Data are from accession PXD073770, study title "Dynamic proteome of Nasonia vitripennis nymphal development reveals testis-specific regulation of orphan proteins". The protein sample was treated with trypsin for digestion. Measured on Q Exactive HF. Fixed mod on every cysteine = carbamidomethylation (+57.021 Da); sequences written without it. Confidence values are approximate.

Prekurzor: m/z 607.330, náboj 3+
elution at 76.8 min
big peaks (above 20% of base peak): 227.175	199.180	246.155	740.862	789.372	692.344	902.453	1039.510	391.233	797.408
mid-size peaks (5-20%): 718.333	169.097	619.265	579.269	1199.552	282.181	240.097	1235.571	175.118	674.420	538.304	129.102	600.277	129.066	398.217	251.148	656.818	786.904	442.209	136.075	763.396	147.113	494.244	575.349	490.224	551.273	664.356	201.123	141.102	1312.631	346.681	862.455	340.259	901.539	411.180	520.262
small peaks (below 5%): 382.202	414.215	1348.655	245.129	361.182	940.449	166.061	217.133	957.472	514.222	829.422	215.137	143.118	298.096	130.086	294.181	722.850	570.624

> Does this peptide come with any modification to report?
Modifications to report: none.

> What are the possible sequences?
LLLPALCHLAVEEDAR
Reliability: near certain, 99%
Other possibilities: none in contention

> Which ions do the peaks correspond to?
int. PA-CO at 141.102, int. PA at 169.097, y1 at 175.118, a2 at 199.180, b2 at 227.175, y2 at 246.155, int. HL at 251.148, int. LPA at 282.181, int. CH at 298.096, b3 at 340.259, y3 at 361.182, int. LCH at 411.180, int. PALC at 442.209, y4 at 490.224, y13³⁺ at 494.244, y9²⁺ at 520.262, int. PALCH at 579.269, y10²⁺ at 600.277, y5 at 619.265, y11²⁺ at 656.818, y12²⁺ at 692.344, y6 at 718.333, y13²⁺ at 740.862, y7 at 789.372, y14²⁺ at 797.408, y8 at 902.453, y9 at 1039.510, y10 at 1199.552, y11 at 1312.631